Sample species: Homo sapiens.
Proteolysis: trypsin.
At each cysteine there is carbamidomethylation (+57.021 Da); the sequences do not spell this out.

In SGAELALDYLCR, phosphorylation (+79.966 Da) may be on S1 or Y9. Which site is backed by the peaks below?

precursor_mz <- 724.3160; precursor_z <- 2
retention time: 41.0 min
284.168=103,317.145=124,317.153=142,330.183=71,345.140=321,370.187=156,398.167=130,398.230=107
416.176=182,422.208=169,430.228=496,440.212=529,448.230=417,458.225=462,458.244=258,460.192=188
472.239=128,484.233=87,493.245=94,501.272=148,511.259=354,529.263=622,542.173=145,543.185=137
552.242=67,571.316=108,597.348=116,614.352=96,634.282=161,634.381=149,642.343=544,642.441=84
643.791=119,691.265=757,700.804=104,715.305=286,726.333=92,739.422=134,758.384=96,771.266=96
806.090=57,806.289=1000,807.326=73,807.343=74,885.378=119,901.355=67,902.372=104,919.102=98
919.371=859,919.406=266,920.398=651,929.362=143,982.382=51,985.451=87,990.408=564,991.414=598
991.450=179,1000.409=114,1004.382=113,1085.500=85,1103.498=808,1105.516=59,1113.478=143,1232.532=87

site: Y9 | peptide: SGAELALDY[Phospho]LCR. Y9 fits y_5+ at 806.289, y_6+ at 919.371 and y_8+ at 1103.498; the alternative, S1, fails to.

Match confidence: 99%
Fragment assignments:
a_4+ 317.145
b_4+ 345.140
a_5+ 430.228
b_5-H2O+ 440.212
y_3+ 448.230
b_5+ 458.225
y_6++ 460.192
b_6-H2O+ 511.259
b_6+ 529.263
internal ALDY[Phospho] 543.185
y_8++ 552.242
a_7+ 614.352
b_7+ 642.343
y_10-NH3++ 643.791
y_4+ 691.265
precursor-H2O++ 715.305
y_5+ 806.289
y_6-H2O+ 901.355
y_6+ 919.371
b_9-H2O+ 982.382
y_7+ 990.408
y_7+ isotope 991.414
b_9+ 1000.409
y_8-H2O+ 1085.500
y_8+ 1103.498
b_10+ 1113.478
y_9+ 1232.532